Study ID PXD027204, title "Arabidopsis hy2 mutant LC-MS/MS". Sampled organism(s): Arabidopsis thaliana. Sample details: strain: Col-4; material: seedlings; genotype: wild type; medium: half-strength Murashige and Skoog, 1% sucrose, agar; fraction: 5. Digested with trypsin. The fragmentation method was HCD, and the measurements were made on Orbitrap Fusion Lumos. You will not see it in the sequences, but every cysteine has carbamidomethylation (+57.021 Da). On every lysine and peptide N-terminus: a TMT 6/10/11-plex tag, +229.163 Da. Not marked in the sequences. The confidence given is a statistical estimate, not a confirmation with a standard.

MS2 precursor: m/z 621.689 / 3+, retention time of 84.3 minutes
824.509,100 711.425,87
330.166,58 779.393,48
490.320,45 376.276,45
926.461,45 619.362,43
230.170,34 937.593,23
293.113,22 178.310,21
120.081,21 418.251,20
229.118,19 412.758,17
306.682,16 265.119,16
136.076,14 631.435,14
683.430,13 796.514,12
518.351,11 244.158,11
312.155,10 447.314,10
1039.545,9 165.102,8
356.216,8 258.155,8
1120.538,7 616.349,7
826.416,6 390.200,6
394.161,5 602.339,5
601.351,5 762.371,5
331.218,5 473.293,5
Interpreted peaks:
376.276 → y(1) +K
490.320 → y(2) +N
619.362 → y(3) +E
779.393 → y(4) +C
390.200 → y(4)^2
926.461 → y(5) +F
1039.545 → y(6) +I
331.218 → b(1) +T
418.251 → b(2) +S
711.425 → b(5) +PPV
824.509 → b(6) +L
937.593 → b(7) +I
473.293 → y(2)-NH3
601.351 → y(3)-H2O
602.339 → y(3)-NH3
762.371 → y(4)-NH3
683.430 → a(5)
796.514 → a(6)
120.081 → imm F
230.170 → intact tag
Candidate sequences:
#1 TSPPVLIFCENK 0.99
Modifications: only the fixed ones; Chemical formula: C79[13C]8H141N17[15N]2O23S; Monoisotopic mass: 1862.0378 Da; Residues whose order the peaks leave open: P3-V5